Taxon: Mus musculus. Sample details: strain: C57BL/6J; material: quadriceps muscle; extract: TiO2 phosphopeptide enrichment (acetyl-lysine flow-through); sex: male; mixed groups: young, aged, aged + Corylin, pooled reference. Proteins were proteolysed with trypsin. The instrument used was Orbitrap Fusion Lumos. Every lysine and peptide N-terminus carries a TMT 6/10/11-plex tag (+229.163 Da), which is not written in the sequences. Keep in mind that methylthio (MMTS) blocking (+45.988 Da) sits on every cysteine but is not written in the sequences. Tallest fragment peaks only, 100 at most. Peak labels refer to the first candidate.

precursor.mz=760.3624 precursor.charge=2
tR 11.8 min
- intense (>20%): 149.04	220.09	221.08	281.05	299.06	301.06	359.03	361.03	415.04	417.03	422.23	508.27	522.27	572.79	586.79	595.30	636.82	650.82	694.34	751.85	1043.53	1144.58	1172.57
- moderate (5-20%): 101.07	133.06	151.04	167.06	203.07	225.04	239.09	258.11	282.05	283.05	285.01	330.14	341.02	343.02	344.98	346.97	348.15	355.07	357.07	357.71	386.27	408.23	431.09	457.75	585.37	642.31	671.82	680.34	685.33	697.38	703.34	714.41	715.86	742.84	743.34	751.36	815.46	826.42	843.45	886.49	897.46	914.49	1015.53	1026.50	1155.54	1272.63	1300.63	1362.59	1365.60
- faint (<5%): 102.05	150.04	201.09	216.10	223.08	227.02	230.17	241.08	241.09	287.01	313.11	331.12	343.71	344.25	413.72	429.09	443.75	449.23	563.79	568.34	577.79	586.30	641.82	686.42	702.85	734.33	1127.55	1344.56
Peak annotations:
751.85: p-NH3++
650.82: b9++
586.79: b8++
522.27: b7++
1172.57: b8
1043.53: b7
694.34: b10++
422.23: b5++
1144.58: a8
220.09: y2
1015.53: a7
133.06: y1
843.45: b5
714.41: b4
751.36: p-H2O++
826.42: b5-NH3
914.49: b6
897.46: b6-NH3
1026.50: b7-NH3
457.75: b6++
1300.63: b9
685.33: b10-H2O++
203.07: y2-NH3
697.38: b4-NH3
1272.63: a9
886.49: a6
330.14: y3-H2O
386.27: b1
258.11: internal EQ
1155.54: b8-NH3
642.31: b9-NH3++
101.07: Q immonium
348.15: y3
585.37: b3
815.46: a5
577.79: b8-H2O++
568.34: b3-NH3
230.17: whole tag
331.12: y3-NH3
102.05: E immonium
201.09: internal AE
413.72: b5-NH3++
686.42: a4
641.82: b9-H2O++
449.23: b6-NH3++
216.10: internal QS
Match: RQAEEAEEQSN
Confidence: confident
Other candidates: none close
Elemental formula: C57[13C]4H99N18[15N]O26
Bonds covered: 9 of 10
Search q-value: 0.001
Peptide ends: one end was not made by the enzyme
Residues the ladder does not order: Q2-A3